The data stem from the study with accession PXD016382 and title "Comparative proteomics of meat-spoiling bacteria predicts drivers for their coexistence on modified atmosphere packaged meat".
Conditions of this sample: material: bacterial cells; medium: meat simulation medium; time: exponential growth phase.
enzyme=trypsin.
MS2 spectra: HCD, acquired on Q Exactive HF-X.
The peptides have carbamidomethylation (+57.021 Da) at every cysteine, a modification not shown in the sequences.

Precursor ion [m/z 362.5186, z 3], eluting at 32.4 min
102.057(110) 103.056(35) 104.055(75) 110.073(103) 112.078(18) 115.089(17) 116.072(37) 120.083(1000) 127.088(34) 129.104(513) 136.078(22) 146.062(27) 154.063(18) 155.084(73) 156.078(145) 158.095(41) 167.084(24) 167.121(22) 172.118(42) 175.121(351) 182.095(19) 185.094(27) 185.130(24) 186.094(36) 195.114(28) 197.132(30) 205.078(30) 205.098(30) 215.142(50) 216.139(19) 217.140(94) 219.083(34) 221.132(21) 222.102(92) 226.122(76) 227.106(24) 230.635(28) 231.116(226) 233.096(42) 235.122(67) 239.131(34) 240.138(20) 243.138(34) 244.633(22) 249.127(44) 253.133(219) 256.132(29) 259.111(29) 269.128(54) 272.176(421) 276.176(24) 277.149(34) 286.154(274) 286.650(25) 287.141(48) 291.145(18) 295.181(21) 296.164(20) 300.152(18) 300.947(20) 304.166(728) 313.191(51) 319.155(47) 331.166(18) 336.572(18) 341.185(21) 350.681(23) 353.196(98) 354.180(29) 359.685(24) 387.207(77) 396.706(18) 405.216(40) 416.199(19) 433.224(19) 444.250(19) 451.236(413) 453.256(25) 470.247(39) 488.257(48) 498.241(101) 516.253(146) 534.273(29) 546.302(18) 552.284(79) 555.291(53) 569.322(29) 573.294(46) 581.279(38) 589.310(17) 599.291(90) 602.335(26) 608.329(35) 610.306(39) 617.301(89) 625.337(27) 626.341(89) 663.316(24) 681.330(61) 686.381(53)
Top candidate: EFKETFER, firm, 99%
Precursor mass error: +13.8 ppm
Backbone bonds with an ion: 5 of 7
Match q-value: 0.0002
Protein match: Diaminopimelate decarboxylase (lysA, A0AAW8R6Z7)
Protein's organism: Carnobacterium divergens
Measured neutral mass: 1084.534 Da
Peak annotations:
- 175.121: y1 +R
- 304.166: y2 +E
- 451.236: y3 +F
- 226.122: y3++
- 552.284: y4 +T
- 681.330: y5 +E
- 405.216: b3 +EFK
- 158.095: y1-NH3
- 286.154: y2-H2O
- 287.141: y2-NH3
- 433.224: y3-H2O
- 534.273: y4-H2O
- 663.316: y5-H2O
- 396.706: y6-NH3++
- 259.111: b2-H2O
- 387.207: b3-H2O
- 516.253: b4-H2O
- 617.301: b5-H2O
- 102.057: a1
- 249.127: a2
- 276.176: FK internal
- 120.083: immonium F